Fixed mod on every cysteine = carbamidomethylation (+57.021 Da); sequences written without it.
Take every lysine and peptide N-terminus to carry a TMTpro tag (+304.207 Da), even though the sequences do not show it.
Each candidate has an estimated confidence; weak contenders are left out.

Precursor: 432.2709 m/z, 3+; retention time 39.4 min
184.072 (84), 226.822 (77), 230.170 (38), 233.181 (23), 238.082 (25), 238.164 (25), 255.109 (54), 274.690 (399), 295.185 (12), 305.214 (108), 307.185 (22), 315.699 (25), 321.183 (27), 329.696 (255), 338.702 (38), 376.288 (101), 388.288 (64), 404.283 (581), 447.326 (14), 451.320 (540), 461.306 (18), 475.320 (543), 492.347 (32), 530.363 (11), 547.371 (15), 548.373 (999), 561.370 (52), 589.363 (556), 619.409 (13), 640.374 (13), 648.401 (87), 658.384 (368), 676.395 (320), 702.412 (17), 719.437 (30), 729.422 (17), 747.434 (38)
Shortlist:
* VANSAPK [high, 99%]
PTMs: only the fixed ones | Precursor mass error: +0.5 ppm | Share of listed intensity explained: 85% | Cleavages seen: 6 of 6 | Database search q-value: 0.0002 | Order taken from the database: none
Assigned peaks: 548.37 -> y2; 404.28 -> b1; 589.36 -> b3; 475.32 -> b2; 451.32 -> y1; 274.69 -> y2^2; 658.38 -> b4-H2O; 676.40 -> b4; 305.21 -> intact tag; 376.29 -> a1; 648.40 -> a4; 561.37 -> a3; 747.43 -> b5; 719.44 -> a5; 729.42 -> b5-H2O; 447.33 -> a2; 619.41 -> y3; 530.36 -> y2-H2O

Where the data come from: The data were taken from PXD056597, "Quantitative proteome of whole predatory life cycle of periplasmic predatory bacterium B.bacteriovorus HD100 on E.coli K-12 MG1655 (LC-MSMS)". The sample material stems from Bdellovibrio bacteriovorus HD100. The sample: strain: HD100 and K-12 MG1655; material: cell pellet; genotype: wild type; medium: Ca/HEPES buffer. Cleavage enzyme: trypsin. The instrument in this experiment was Orbitrap Fusion Lumos.